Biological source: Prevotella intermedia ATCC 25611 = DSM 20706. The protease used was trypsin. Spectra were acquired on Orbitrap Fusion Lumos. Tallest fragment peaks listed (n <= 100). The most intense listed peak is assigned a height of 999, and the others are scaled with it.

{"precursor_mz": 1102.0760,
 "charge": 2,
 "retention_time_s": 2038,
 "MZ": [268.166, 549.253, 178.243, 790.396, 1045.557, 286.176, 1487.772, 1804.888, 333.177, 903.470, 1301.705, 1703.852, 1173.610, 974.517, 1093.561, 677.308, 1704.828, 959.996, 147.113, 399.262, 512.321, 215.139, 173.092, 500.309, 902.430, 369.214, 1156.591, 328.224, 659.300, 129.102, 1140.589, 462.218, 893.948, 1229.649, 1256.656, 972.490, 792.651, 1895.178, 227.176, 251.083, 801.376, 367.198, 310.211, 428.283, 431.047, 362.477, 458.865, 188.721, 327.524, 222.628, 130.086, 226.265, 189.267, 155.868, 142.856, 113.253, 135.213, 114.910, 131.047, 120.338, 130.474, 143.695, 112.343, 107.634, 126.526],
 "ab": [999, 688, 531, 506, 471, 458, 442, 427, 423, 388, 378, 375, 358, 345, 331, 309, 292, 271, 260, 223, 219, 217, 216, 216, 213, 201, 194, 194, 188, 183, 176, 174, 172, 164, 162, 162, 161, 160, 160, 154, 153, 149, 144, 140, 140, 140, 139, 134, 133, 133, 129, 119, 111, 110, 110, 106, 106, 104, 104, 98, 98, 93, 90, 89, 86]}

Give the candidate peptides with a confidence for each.
ATILTSEGEKQAAILQSEGEK, 0.99

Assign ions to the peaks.
y1 147.113, y3 333.177, y4 462.218, y5 549.253, y6 677.308, y7 790.396, y8 903.470, y9 974.517, y10 1045.557, y11 1173.610, y12 1301.705, y14 1487.772, y16 1703.852, y17 1804.888, b2 173.092, b3 286.176, b4 399.262, b5 500.309, b12 1229.649, y1-H2O 129.102, y1-NH3 130.086, y6-H2O 659.300, y11-NH3 1156.591, y17-H2O²⁺ 893.948, b3-H2O 268.166, b11-H2O 1140.589, precursor-NH3²⁺ 1093.561, internal TI 215.139, internal IL 227.176, internal TIL-H2O 310.211, internal TIL 328.224

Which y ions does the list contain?
y1, y3, y4, y5, y6, y7, y8, y9, y10, y11, y12, y14, y16 and y17.